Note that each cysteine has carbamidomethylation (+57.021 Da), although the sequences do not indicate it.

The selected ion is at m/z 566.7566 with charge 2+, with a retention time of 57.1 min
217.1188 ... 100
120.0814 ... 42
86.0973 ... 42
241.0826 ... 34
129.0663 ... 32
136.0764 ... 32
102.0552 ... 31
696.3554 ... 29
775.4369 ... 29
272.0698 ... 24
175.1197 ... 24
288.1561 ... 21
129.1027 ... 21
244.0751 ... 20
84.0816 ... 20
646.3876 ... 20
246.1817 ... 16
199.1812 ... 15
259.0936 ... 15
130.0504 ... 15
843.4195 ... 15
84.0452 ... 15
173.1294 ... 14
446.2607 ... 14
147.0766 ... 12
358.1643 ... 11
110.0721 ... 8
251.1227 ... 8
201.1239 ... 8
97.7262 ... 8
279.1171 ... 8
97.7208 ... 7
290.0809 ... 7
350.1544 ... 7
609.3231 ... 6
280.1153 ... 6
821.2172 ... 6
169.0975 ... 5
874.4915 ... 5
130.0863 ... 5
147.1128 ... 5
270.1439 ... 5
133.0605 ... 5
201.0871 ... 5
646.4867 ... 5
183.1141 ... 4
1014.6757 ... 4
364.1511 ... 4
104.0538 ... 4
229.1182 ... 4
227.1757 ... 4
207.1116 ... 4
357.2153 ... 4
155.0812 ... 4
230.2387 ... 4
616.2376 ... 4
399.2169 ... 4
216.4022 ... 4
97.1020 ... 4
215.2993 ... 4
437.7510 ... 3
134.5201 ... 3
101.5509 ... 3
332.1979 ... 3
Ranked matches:
  ECFSYAEVK [very strong, 99%]
Modifications: only the fixed ones
Monoisotopic mass: 1131.4907 Da
Matched intensity: 34%
Bonds covered: 6 of 8
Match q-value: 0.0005
Specificity: one end was not made by the enzyme
Order not shown by the fragments: E1-C2, A6-E7
Peak identities: Imm-E-H2O 84.0452 | Imm-K-NH3 84.0816 | a1 102.0552 | Imm-F 120.0814 | y1-H2O 129.1027 | y1-NH3 130.0863 | Imm-Y 136.0764 | y1 147.1128 | y2 246.1817 | b2-H2O 272.0698 | b2 290.0809 | y3-H2O 357.2153 | int(YAE) 364.1511 | y4 446.2607 | y5 609.3231 | y6 696.3554 | y7 843.4195

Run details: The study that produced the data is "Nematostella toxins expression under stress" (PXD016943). Organism(s): Nematostella vectensis. The sample: material: whole polyps (3 females pooled); strain: North Carolina population; treatment: control (20 °C, normal conditions). Digestion of the proteins employed trypsin. Note that the data were acquired on Q Exactive with HCD fragmentation.